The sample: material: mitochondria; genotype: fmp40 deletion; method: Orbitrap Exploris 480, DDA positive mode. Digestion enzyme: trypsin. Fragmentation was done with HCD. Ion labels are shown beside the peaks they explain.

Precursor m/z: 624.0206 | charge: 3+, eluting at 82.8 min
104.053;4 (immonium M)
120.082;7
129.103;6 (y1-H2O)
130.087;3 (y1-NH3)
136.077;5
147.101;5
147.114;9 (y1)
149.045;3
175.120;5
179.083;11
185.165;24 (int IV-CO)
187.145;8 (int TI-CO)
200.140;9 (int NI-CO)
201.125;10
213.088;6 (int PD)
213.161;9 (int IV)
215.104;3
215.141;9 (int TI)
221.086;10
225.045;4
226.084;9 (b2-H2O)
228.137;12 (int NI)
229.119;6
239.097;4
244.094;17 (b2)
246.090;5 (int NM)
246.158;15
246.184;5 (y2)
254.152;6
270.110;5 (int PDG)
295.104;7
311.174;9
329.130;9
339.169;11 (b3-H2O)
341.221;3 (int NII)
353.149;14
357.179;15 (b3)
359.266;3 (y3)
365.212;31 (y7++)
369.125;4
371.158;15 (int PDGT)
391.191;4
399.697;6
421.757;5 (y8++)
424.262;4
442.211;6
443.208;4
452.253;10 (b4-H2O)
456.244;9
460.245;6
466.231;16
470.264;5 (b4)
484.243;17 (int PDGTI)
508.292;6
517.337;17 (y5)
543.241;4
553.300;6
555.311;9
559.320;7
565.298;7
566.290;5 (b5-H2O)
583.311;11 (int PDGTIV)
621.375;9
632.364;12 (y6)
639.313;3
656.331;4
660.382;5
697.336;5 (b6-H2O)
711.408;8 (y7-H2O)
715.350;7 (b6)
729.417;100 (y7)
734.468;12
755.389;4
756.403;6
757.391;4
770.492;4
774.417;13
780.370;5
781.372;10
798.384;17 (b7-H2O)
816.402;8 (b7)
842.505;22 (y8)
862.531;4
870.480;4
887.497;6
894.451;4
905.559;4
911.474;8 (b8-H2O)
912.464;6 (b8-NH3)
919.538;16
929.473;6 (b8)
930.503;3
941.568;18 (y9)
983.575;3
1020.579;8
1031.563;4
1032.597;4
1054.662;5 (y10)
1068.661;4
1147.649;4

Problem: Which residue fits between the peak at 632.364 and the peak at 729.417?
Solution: They sit 97.053 apart, and that matches proline (P) (residue mass 97.053).

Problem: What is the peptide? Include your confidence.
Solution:
1. ENIINMTIVLPDGTIVK, probability 0.99

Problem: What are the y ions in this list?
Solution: y1, y2, y3, y5, y6, y7, y8, y9 and y10.

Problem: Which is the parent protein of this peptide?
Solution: D-lactate dehydrogenase [cytochrome] 1, mitochondrial (DLD1, P32891), residues 273 to 289.